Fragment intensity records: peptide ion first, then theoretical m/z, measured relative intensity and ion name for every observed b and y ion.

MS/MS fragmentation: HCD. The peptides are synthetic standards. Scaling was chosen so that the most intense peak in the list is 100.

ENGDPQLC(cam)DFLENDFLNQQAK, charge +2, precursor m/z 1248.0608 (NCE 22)
346.208=9 = y3
474.267=4 = y4
588.310=15 = y5
641.253=4 = b6
701.394=4 = y6
754.337=9 = b7
848.462=6 = y7
914.367=4 = b8
963.489=6 = y8
1029.394=6 = b9
1040.494=100 = y17^2
1077.532=13 = y9
1098.007=6 = y18^2
1126.518=13 = y19^2
1176.463=4 = b10
1206.575=19 = y10
1289.547=6 = b11
1319.659=11 = y11
1418.589=2 = b12
1466.727=6 = y12
1581.754=11 = y13
1741.785=15 = y14
1854.869=6 = y15

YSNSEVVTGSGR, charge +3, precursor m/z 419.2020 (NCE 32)
175.119=22 = y1
232.140=3 = y2
251.103=8 = b2
319.172=5 = y3
365.146=3 = b3
376.194=40 = y4
452.178=5 = b4
477.242=100 = y5
576.310=23 = y6
581.220=9 = b5
680.289=5 = b6

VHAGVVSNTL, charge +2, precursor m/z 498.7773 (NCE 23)
132.102=54 = y1
233.150=84 = y2
237.135=24 = b2
282.169=5 = b6^2
308.172=8 = b3
325.685=5 = b7^2
347.193=9 = y3
365.193=6 = b4
382.706=10 = b8^2
433.230=100 = b9^2
434.225=16 = y4
464.262=36 = b5
533.293=10 = y5
563.330=79 = b6
632.361=14 = y6
650.362=27 = b7
760.420=3 = y8
764.405=91 = b8
865.453=53 = b9

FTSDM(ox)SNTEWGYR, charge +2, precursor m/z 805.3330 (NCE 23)
175.119=28 = y1
249.123=55 = b2
338.182=15 = y2
395.204=97 = y3
451.182=22 = b4
580.245=12 = y9^2
581.283=90 = y4
598.218=19 = b5
637.759=9 = y10^2
681.275=100 = y11^2
685.250=7 = b6
710.326=38 = y5
731.799=51 = y12^2
799.293=9 = b7
811.373=44 = y6
900.340=7 = b8
925.416=43 = y7
1012.448=70 = y8
1029.383=13 = b9
1159.484=34 = y9
1215.462=16 = b10
1274.511=26 = y10
1361.543=60 = y11
1435.547=3 = b12
1462.590=3 = y12

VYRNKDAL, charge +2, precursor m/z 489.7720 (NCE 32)
132.102=28 = y1
203.139=29 = y2
388.706=81 = b6^2
424.225=100 = b7^2
440.238=32 = y7^2
661.378=48 = b5
716.405=23 = y6
776.405=79 = b6
847.442=24 = b7
879.468=47 = y7

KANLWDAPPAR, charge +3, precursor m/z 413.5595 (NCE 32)
172.108=1 = y3^2
175.119=29 = y1
200.139=8 = b2
220.634=39 = y4^2
246.156=3 = y2
307.176=4 = b5^2
314.182=7 = b3
343.209=84 = y3
427.266=24 = b4
440.262=100 = y4
511.299=33 = y5
613.346=7 = b5
626.326=28 = y6
728.373=36 = b6
799.410=7 = b7